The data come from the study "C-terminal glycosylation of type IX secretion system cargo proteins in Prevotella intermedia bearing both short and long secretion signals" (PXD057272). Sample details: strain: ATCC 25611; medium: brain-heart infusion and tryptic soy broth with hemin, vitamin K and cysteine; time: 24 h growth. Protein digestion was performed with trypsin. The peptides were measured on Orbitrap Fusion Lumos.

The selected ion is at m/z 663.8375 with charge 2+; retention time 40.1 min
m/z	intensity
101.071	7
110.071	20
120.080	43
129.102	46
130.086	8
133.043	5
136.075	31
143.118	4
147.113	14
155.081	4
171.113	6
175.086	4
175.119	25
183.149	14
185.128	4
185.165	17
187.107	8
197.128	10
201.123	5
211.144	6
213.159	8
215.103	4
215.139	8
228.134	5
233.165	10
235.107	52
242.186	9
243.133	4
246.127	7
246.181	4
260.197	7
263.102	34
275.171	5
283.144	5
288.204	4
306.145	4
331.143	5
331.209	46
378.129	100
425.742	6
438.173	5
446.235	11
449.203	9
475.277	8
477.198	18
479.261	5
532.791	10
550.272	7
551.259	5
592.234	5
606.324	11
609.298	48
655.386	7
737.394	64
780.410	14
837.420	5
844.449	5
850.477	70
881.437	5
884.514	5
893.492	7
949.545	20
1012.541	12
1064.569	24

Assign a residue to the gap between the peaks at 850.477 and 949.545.
Spacing 99.068 -> valine (V), residue mass 99.068.

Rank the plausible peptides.
DFDVLKYDGVR (secure)

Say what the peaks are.
120.080: Imm-F, 136.075: Imm-Y, 175.119: y1, 185.165: int(VL-28), 187.107: int(DV-28), 213.159: int(VL), 215.103: int(DV), 235.107: a2, 242.186: int(LK), 263.102: b2, 331.209: y3, 378.129: b3, 425.742: y7^2, 446.235: y4, 449.203: a4, 475.277: y8^2, 477.198: b4, 532.791: y9^2, 606.324: y10^2, 609.298: y5, 737.394: y6, 850.477: y7, 881.437: b7, 949.545: y8, 1064.569: y9

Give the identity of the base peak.
The signal at m/z 378.129 is annotated b3: the first 3 residues (DFD), charge 1+.

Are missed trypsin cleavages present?
Yes: after K6 (1 in all).